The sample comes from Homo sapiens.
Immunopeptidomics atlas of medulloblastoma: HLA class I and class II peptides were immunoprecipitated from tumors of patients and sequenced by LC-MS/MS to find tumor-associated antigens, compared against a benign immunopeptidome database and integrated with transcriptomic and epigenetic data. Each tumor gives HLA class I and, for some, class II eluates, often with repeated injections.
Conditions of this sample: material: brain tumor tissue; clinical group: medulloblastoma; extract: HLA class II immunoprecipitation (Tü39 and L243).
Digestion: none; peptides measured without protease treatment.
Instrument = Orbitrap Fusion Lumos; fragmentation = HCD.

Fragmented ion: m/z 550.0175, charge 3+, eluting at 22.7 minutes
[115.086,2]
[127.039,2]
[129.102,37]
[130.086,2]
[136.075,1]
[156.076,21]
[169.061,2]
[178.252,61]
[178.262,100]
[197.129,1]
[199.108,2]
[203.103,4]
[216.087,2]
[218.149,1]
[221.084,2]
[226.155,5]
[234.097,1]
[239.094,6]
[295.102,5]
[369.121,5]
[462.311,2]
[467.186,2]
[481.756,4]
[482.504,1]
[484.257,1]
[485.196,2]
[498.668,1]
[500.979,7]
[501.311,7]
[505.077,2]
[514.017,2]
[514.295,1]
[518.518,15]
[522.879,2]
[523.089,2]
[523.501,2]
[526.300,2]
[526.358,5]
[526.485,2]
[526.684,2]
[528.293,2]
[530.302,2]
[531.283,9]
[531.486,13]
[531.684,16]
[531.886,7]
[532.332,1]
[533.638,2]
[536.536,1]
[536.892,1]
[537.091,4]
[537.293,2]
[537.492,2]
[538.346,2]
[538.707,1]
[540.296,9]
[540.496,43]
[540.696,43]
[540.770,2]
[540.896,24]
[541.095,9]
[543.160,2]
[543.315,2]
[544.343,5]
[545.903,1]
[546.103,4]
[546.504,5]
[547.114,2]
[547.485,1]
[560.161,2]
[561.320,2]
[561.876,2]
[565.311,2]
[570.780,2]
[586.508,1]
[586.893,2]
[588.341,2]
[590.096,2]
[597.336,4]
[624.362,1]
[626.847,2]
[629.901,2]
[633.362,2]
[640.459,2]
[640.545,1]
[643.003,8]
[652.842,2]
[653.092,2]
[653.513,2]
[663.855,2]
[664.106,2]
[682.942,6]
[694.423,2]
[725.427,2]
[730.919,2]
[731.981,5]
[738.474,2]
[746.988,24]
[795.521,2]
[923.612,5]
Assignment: GQKVRLLKKALEKH (fairly high, 90%)
Modifications: none
Explained intensity: 14%
Precursor neutral mass: 1647.031 Da
Residues the ladder does not order: G1-Q2, K3-L7, L11-E12
Marked peaks:
ion	m/z
b13²⁺	746.988
y1	156.076
b12²⁺	682.942
b8	923.612
precursor-NH3³⁺	544.343
b9²⁺	526.358
y12²⁺	731.981
y5	597.336
b7	795.521
y6	725.427
b8²⁺	462.311
b10²⁺	561.876
b13-NH3²⁺	738.474
y4	526.300
b2-NH3	169.061